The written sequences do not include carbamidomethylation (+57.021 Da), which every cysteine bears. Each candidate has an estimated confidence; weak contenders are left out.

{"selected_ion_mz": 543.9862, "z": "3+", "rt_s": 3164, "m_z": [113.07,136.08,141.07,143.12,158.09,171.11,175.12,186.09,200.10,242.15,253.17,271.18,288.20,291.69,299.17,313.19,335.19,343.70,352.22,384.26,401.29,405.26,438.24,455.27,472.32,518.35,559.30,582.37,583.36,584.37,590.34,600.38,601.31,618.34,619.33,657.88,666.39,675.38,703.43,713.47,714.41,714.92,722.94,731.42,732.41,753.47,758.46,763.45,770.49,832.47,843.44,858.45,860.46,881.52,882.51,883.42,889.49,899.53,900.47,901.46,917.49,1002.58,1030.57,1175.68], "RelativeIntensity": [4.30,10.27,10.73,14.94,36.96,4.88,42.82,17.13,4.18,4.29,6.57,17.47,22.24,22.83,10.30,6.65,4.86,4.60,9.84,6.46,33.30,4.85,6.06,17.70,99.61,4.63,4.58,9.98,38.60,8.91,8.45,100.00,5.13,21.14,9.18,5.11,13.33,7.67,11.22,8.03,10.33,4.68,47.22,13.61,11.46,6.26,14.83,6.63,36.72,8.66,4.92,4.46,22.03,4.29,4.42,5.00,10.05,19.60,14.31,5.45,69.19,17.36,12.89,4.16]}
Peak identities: y1 at 175.12; y2 at 288.20; y3 at 401.29; y4 at 472.32; y5 at 600.38; y6 at 713.47; y7 at 770.49; y8 at 899.53; y10 at 1175.68; y11++ at 666.39; y12++ at 722.94; y13++ at 758.46; b2 at 186.09; b3 at 299.17; b4 at 455.27; b5 at 618.34; b6 at 731.42; b7 at 860.46; b8 at 917.49; b9 at 1030.57; y3-NH3 at 384.26; y5-NH3 at 583.36; y7-NH3 at 753.47; y8-H2O at 881.52; y11-NH3++ at 657.88; b4-NH3 at 438.24; b5-NH3 at 601.31; b7-NH3 at 843.44; b8-NH3 at 900.47; a2 at 158.09; a3 at 271.18; a5 at 590.34; a6 at 703.43; a7 at 832.47; a8 at 889.49; a9 at 1002.58; internal GL-CO at 143.12; internal GL at 171.11; internal QA at 200.10; internal LQ at 242.15; internal LQA at 313.19; immonium Y at 136.08; y8-H2O isotope at 882.51
Likeliest peptide: NAIRYIEGLQALLR
Confidence in the match: 99%
Molecular formula: C73H124N22O20 | Theoretical neutral mass: 1628.9362 Da | Mass error: +0.3 ppm | Share of listed intensity explained: 84% | Backbone bonds with an ion: 13 of 13 | Neutral mass: 1628.937 Da | Residues the ladder does not order: none

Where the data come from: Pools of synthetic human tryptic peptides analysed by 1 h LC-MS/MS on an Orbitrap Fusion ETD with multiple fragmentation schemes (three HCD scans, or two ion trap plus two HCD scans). Experimental condition: run type: standard. Frag. method: HCD. Source: synthetic peptides.